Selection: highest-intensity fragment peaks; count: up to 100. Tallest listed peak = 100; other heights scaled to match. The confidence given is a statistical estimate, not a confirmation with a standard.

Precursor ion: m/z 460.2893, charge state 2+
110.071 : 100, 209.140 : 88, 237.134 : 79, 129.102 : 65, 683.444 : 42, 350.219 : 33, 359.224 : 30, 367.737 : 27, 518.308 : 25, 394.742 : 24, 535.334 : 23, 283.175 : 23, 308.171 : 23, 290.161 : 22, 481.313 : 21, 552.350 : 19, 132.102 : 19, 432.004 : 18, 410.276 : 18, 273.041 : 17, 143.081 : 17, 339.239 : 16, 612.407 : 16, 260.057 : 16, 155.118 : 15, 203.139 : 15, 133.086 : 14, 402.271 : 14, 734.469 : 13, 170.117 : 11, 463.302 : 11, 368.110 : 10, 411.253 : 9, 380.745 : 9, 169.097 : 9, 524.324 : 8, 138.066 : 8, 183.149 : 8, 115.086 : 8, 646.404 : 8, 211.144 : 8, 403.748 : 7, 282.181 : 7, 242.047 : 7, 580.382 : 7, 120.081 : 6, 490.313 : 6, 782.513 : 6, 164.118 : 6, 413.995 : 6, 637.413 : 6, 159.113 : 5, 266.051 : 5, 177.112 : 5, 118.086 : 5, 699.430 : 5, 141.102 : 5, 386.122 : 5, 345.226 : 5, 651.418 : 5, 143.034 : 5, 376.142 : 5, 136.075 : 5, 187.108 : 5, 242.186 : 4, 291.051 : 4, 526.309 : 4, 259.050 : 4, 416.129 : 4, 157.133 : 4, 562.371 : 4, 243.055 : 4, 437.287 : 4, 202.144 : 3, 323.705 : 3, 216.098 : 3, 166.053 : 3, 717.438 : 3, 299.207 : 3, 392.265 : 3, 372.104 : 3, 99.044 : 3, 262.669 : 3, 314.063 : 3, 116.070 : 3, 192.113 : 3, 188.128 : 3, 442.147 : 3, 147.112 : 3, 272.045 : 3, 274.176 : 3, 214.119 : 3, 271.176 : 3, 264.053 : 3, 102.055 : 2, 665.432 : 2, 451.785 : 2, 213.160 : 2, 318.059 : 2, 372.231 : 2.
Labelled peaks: y1+ +L = 132.102 | y2+ +A = 203.139 | y3+ +A = 274.176 | y4+ +K = 402.271 | y6+ +PL = 612.407 | y7+ +A = 683.444 | y8+ +V = 782.513 | b2+ +HV = 237.134 | b3+ +A = 308.171 | b5+ +PL = 518.308 | b6+ +K = 646.404 | b6++ = 323.705 | b7+ +A = 717.438 | b7++ = 359.224 | b8++ +A = 394.742 | b3-H2O+ = 290.161 | b7-H2O+ = 699.430 | b7-H2O++ = 350.219 | a2+ = 209.140 | a5+ = 490.313 | internal AA-CO = 115.086 | internal AP-CO = 141.102 | internal AA = 143.081 | internal AP = 169.097 | internal PL-CO = 183.149 | internal PL = 211.144 | internal LK = 242.186 | internal KAA = 271.176 | internal APL = 282.181 | internal PLK = 339.239 | internal APLK = 410.276 | internal PLKAA = 481.313 | imm. H = 110.071
Match: HVAPLKAAL
Probability correct: 99%
Modifications: none; Error: -1.1 ppm; Cleavages seen: 7 of 8; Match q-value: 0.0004; Protein match: Contactin-associated protein-like 4 (CNTNAP4, Q9C0A0); Position in protein: 1175-1183; Species: Homo sapiens; Observed mass: 918.564 Da; Residues the ladder does not order: P4-L5

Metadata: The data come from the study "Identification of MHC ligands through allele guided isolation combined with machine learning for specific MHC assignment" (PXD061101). The origin of the sample is Homo sapiens. Sample conditions: strain: LP-1; material: cell line MHC class I immunopeptides; extract: 20% acetonitrile C18 elution. The spectra come from peptides that were not subjected to protease digestion. Spectra from Q Exactive, fragmentation method HCD.